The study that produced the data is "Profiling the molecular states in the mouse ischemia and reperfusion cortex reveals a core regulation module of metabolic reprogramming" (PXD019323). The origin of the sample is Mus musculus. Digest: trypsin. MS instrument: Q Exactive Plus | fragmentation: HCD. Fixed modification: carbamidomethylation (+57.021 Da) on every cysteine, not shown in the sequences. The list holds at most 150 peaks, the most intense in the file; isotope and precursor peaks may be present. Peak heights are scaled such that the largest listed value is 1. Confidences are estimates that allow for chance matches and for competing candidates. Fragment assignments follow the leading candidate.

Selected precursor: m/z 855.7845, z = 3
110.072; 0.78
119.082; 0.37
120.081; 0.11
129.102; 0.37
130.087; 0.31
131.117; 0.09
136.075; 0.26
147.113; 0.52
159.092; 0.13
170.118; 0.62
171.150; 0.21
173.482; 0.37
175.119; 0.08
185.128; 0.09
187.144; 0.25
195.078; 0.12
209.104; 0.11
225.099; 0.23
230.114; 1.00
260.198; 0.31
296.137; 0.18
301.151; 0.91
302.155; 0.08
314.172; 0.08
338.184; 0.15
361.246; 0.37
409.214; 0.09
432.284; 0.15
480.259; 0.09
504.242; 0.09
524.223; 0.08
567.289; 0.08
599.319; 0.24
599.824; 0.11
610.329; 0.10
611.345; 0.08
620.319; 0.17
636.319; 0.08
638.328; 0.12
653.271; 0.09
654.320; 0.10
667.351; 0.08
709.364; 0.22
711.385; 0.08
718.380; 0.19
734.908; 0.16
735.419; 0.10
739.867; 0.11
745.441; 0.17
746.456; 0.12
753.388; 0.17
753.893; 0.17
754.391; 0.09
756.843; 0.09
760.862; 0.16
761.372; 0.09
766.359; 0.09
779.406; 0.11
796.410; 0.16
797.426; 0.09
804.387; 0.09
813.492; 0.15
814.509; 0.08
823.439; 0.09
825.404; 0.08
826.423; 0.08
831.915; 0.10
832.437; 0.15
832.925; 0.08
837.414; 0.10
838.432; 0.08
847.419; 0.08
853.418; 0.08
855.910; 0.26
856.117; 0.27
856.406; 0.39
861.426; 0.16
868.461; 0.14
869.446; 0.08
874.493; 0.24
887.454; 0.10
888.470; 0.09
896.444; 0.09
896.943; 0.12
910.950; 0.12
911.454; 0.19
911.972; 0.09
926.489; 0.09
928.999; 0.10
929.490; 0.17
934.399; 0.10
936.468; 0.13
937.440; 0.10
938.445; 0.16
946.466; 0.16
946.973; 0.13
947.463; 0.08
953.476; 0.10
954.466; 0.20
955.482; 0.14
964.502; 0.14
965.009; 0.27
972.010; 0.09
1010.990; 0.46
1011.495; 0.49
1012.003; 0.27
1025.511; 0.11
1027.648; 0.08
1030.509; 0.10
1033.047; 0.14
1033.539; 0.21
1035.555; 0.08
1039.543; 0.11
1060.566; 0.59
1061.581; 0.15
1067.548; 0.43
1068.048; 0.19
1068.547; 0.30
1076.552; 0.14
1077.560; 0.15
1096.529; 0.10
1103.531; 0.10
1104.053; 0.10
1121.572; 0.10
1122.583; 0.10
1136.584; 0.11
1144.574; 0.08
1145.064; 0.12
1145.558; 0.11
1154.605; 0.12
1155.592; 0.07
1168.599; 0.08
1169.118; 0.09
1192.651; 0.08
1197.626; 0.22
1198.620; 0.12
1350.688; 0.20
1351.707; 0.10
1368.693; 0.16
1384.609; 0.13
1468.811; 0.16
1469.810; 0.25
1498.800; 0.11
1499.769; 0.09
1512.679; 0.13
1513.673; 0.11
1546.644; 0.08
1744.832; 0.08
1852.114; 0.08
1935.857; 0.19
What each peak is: 147.113 y1 +K, 260.198 y2 +L, 361.246 y3 +T, 432.284 y4 +A, 745.441 y7 +AEL, 874.493 y8 +E, 1060.566 y9 +W, 1197.626 y10 +H, 599.319 y10++, 1498.800 y12 +SK[hydroxyisobutyryl], 928.999 y16++, 964.502 y17++ +A, 1033.047 y18++ +H, 1076.552 y19++ +S, 1168.599 y21++ +AL, 230.114 b2 +TQ, 301.151 b3 +A, 638.328 b6 +LSH, 709.364 b7 +A, 796.410 b8 +S, 954.466 b10 +SA, 1067.548 b11 +I, 1368.693 b13 +SK[hydroxyisobutyryl], 753.388 b14++ +H, 910.950 b16++ +WE, 946.466 b17++ +A, 1010.990 b18++ +E, 129.102 y1-H2O, 130.087 y1-NH3, 797.426 y13-H2O++, 620.319 b6-H2O, 936.468 b10-H2O, 937.440 b10-NH3, 1136.584 b12-H2O, 1350.688 b13-H2O, 837.414 b15-H2O++, 1144.574 b21-H2O++, 610.329 a6, 185.128 internal-AL, 209.104 internal-HA, 225.099 internal-SH, 296.137 internal-SHA, 314.172 internal-AEL, 338.184 internal-LSH, 524.223 internal-HWEA, 110.072 immonium H, 159.092 immonium W, 302.155 b3 iso1, 599.824 y10++ iso1, 753.893 b14++ iso1, 754.391 b14++ iso2, 911.454 b16++ iso1, 946.973 b17++ iso1, 965.009 y17++ iso1, 1011.495 b18++ iso1, 1012.003 b18++ iso2, 1068.547 b11 iso1, 1198.620 y10 iso1
Leading candidate: TQALSHASSAISK[hydroxyisobutyryl]HWEAELATLK
ID confidence: highly likely, 90%
Also possible: -
PTMs: hydroxyisobutyrylation on K13
Elemental formula: C113H181N31O37
Monoisotopic mass: 2564.3235 Da
Mass error: +3.2 ppm
Share of listed intensity explained: 53%
Cleavages seen: 19 of 22
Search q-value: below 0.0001
Order not shown by the fragments: T1-Q2, S9-A10, S12-K13